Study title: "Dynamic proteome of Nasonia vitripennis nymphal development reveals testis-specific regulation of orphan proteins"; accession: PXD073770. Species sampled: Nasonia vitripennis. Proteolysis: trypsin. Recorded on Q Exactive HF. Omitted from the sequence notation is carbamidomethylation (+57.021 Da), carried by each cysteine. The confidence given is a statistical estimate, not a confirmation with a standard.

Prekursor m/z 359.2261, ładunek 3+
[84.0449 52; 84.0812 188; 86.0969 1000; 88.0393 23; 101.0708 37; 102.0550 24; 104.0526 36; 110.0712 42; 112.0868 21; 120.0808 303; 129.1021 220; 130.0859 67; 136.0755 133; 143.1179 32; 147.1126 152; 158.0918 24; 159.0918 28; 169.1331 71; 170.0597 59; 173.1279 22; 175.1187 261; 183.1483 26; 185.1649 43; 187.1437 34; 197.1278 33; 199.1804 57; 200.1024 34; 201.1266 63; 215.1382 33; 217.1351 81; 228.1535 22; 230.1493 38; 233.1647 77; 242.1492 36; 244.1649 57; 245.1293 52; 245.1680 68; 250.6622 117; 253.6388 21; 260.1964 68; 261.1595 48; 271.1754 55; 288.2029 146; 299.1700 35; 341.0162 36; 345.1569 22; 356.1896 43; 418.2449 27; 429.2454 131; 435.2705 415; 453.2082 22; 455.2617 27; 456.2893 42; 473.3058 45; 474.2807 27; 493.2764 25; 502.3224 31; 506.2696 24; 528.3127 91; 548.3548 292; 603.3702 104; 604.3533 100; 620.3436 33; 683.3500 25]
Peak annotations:
* 175.1187 = y(1) +R
* 288.2029 = y(2) +L
* 435.2705 = y(3) +F
* 548.3548 = y(4) +I
* 230.1493 = b(2) +TK
* 429.2454 = b(4) +QA
* 528.3127 = b(5) +V
* 158.0918 = y(1)-NH3
* 271.1754 = y(2)-NH3
* 418.2449 = y(3)-NH3
* 200.1024 = int QA
* 233.1647 = int IF-CO
* 261.1595 = int IF
* 299.1700 = int QAV
* 84.0449 = Imm-Q-NH3
* 84.0812 = Imm-K-NH3
* 86.0969 = Imm-L/I
* 101.0708 = Imm-Q
* 112.0868 = Imm-R-NH3
* 120.0808 = Imm-F
Match: TKQAVIFLR [0.99]
Modifications: none | Chemical formula: C50H86N14O12 | Bond coverage: 6 of 8 | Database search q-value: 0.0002 | Protein: Large ribosomal subunit protein uL4 C-terminal domain-containing protein (100114585, A0A7M7G9F4) | Organism: Nasonia vitripennis | Precursor neutral mass: 1074.656 Da